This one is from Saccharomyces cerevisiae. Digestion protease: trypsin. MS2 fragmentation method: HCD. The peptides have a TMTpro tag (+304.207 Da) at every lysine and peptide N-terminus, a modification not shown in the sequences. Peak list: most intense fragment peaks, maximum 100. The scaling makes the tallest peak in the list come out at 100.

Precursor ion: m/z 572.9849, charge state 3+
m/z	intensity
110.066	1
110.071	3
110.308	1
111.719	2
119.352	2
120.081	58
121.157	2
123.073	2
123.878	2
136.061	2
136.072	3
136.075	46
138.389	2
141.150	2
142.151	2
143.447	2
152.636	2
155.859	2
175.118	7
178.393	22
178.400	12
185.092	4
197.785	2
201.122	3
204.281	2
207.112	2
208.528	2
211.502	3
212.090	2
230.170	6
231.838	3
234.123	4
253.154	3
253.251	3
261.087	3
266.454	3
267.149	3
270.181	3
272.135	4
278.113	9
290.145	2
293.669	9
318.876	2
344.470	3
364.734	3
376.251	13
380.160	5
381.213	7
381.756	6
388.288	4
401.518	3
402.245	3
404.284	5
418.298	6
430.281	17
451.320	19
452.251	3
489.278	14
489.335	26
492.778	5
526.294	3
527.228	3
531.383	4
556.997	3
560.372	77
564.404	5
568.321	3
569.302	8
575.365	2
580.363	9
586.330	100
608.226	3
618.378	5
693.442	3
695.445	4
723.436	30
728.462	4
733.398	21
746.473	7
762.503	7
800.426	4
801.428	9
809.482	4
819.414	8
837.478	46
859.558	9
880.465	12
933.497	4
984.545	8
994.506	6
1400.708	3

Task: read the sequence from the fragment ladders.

Since the precursor at m/z 572.9849 has charge 3+, its neutral mass is 1715.933 Da.

y ladder as read from the C-terminus, with water plus a proton (19.018) as the base:
y1 175.118: +156.100 = R
y3 402.245: +227.127 = a gap that may be A + R, or L/I + N, or Q + V (this step gives no order)
y4 489.278: +87.033 = S
y5 586.330: +97.052 = P
y6 733.398: +147.068 = F
y7 880.465: +147.067 = F
y8 994.506: +114.041 = N
What is left from the last y ion to MH+: 722.43 = an open gap

The b ladder begins at 1.007 (a proton) and is read from the N-terminus:
b1 376.251: +375.244 = A with the terminal +304.21
b2 489.335: +113.084 = L/I
b3 560.372: +71.037 = A
b4 723.436: +163.064 = Y
b5 837.478: +114.042 = N
b6 984.545: +147.067 = F

Combined: ALAYNFFPS<227.127>R. These steps give only the mass of each gap. Each L may be isoleucine.

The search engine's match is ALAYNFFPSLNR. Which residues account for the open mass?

LN weighs 227.127, for the gap of 227.127.
Its calculated mass is 1715.932 Da, and the precursor gives 1715.933.

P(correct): 0.99
What each peak is:
- imm. F, 120.08
- imm. Y, 136.08
- y1, 175.12
- PS internal, 185.09
- SL internal, 201.12
- y2-NH3, 272.14
- YN internal, 278.11
- y5++, 293.67
- b1, 376.25
- y3, 402.25
- y4, 489.28
- b2, 489.34
- b3, 560.37
- y5-H2O, 568.32
- y5-NH3, 569.30
- y5, 586.33
- a4, 695.45
- b4, 723.44
- y6, 733.40
- a5, 809.48
- b5, 837.48
- y7, 880.47
- b6, 984.55
- y8, 994.51